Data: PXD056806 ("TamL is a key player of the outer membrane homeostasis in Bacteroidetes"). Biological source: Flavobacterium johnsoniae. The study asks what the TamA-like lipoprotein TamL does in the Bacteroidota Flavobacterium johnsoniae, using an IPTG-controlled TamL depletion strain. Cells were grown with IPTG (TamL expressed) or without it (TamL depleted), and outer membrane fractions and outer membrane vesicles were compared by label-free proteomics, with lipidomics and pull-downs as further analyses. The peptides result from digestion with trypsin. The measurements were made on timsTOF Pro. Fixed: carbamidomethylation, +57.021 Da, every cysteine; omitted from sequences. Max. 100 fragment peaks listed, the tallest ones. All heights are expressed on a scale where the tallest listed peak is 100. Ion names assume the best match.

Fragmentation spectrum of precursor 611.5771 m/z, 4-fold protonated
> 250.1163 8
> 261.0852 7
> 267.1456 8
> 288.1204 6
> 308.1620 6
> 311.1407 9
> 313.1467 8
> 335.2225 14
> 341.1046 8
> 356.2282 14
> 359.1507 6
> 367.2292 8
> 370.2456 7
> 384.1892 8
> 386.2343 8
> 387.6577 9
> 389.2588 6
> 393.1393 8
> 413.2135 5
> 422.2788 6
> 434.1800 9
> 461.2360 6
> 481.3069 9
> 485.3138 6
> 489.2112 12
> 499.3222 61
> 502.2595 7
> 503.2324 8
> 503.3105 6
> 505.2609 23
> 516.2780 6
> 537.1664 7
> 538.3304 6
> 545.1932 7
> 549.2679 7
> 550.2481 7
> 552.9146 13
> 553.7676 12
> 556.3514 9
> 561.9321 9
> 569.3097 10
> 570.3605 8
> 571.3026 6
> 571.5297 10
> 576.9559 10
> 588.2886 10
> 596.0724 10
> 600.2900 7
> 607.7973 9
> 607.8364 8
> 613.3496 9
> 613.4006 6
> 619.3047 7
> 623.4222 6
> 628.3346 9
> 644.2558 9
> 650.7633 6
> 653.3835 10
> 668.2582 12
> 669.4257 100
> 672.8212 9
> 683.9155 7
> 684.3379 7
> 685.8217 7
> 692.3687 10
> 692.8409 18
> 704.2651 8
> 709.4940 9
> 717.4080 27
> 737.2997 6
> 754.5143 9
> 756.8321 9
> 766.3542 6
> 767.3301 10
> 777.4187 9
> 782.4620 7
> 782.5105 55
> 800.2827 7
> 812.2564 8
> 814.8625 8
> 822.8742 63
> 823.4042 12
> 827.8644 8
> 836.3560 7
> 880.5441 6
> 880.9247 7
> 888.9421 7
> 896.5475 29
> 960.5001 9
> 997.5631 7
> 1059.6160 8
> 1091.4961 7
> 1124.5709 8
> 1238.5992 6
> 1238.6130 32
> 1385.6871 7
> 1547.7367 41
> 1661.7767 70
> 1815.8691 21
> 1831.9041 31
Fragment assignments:
| m/z | ion |
|---|---|
| 311.1407 | internal-YF |
| 335.2225 | b7++ |
| 386.2343 | b4+ |
| 393.1393 | internal-NYD |
| 413.2135 | y10+++ |
| 481.3069 | b5-H2O+ |
| 499.3222 | b5+ |
| 505.2609 | y4+ |
| 553.7676 | y9-NH3++ |
| 619.3047 | y10++ |
| 669.4257 | b7+ |
| 684.3379 | y11-NH3++ |
| 692.8409 | y11++ |
| 717.4080 | y6+ |
| 754.5143 | a8+ |
| 782.5105 | b8+ |
| 822.8742 | y13-NH3++ |
| 896.5475 | b9+ |
| 960.5001 | y8+ |
| 1059.6160 | b10+ |
| 1547.7367 | y12+ |
| 1661.7767 | y13+ |
| 1831.9041 | y15+ |
Peptide matches:
1. KAVSLIGINYFNYDQVIDKDK (99%)
Chemical formula: C112H175N27O34
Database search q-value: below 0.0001
Organism: Flavobacterium johnsoniae